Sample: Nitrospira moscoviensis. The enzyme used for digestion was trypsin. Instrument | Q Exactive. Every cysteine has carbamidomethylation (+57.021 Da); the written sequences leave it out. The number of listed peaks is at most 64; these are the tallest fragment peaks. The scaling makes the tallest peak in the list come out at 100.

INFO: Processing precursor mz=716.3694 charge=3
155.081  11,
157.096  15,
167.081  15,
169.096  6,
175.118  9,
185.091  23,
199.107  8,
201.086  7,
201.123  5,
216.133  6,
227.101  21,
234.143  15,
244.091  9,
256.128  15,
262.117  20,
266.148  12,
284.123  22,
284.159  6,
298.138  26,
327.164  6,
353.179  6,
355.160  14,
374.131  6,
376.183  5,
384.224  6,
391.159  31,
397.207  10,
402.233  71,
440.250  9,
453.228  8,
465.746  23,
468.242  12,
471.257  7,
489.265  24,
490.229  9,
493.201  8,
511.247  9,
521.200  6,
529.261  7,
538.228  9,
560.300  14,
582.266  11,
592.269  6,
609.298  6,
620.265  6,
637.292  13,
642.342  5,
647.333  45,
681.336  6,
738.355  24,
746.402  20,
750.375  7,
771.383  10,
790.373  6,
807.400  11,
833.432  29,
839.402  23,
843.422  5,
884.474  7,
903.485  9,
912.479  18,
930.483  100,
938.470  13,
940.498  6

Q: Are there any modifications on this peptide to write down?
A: No, there is none to report.

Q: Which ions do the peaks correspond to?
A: y10 at 930.483, y4 at 402.233, y7 at 647.333, b3 at 391.159, y9 at 833.432, int. PEA at 298.138, y5 at 489.265, y10++ at 465.746, int. PS at 185.091, int. GPE at 284.123, int. PE at 227.101, b2 at 262.117, y8 at 746.402, y10-H2O at 912.479, y2 at 234.143, int. PS-H2O at 167.081, int. PS-CO at 157.096, int. ASP at 256.128, y6 at 560.300, int. GPEA at 355.160, b5 at 637.292, int. PSV-H2O at 266.148, b7 at 807.400, int. GP at 155.081, int. LGPE at 397.207, int. NE at 244.091, int. NEFV at 490.229, b4 at 538.228, int. PE-CO at 199.107, int. PSVSAS at 529.261, b6 at 750.375, int. EA at 201.086, y5-H2O at 471.257, b3-NH3 at 374.131, y4-H2O at 384.224, int. ASPA at 327.164, y2-H2O at 216.133, b4-NH3 at 521.200, b5-NH3 at 620.265, b7-NH3 at 790.373, a5 at 609.298, int. PSV at 284.159, int. PA at 169.096, int. EFV at 376.183

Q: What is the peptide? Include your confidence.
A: FNEFVLGPEALPSVSASPASK
Assignment confidence: firm
Could also be: none in contention

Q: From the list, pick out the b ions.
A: b2, b3, b4, b5, b6 and b7.

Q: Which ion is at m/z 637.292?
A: The m/z 637.292 peak is b5, meaning the first 5 residues (FNEFV), charge 1+.

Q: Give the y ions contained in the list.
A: y2, y4, y5, y6, y7, y8, y9 and y10.

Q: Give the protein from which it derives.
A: Lipoprotein (NITMOv2_3791, A0A0K2GGW7), residues 120 to 140.